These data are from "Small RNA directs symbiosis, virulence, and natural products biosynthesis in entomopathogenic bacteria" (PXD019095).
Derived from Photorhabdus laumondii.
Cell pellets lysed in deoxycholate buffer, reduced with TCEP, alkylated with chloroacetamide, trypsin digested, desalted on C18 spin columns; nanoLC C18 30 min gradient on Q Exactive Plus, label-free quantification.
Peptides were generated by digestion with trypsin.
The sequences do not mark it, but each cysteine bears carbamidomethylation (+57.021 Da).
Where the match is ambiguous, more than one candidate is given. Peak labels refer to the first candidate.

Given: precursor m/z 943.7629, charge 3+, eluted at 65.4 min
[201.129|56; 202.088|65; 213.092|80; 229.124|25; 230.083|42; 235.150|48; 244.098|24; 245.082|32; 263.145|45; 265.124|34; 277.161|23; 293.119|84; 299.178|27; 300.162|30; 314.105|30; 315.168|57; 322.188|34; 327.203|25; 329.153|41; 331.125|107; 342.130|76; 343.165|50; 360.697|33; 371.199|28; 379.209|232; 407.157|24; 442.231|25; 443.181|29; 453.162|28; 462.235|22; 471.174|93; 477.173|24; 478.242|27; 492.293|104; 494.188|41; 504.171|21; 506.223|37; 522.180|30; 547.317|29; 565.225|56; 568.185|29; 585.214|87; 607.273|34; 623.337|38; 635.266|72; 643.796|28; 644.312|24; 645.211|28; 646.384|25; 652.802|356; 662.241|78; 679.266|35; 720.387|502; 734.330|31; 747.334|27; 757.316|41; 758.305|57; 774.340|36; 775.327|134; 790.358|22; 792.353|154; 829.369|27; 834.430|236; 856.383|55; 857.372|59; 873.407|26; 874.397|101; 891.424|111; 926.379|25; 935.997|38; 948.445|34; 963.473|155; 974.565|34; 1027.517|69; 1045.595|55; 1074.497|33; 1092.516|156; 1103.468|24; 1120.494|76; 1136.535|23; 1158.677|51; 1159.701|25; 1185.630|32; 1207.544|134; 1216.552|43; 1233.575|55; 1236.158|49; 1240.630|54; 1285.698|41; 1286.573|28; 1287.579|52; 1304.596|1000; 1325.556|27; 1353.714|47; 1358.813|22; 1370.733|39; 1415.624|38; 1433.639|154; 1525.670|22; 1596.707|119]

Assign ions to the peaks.
- y2, 322.188
- int. NLV, 327.203
- b3, 331.125
- int. EPD, 342.130
- int. GGDI, 343.165
- y6++, 360.697
- y3, 379.209
- int. NEY, 407.157
- int. YANL, 462.235
- int. EPDE, 471.174
- y4, 492.293
- b4, 494.188
- b5, 565.225
- int. PDEEN, 585.214
- y5, 623.337
- y11-H2O++, 643.796
- y11++, 652.802
- b6-NH3, 662.241
- b6, 679.266
- y6, 720.387
- b7-H2O, 774.340
- b7-NH3, 775.327
- b7, 792.353
- y7, 834.430
- b8-H2O, 873.407
- b8-NH3, 874.397
- b8, 891.424
- b9, 948.445
- y8, 963.473
- y9-H2O, 1074.497
- y9, 1092.516
- b11-NH3, 1103.468
- b11, 1120.494
- y10, 1207.544
- b12-NH3, 1216.552
- b12, 1233.575
- y11-NH3, 1287.579
- y11, 1304.596
- y12-H2O, 1415.624
- y12, 1433.639
- b14, 1525.670
- y13, 1596.707

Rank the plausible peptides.
1. SNEYANLVGGDIYEPDEENPMLGFR - 99%

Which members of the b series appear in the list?
b3, b4, b5, b6, b7, b8, b9, b11, b12 and b14.

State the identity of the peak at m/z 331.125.
The peak at m/z 331.125 is the ion b3, which here means the first 3 residues (SNE), charge 1+.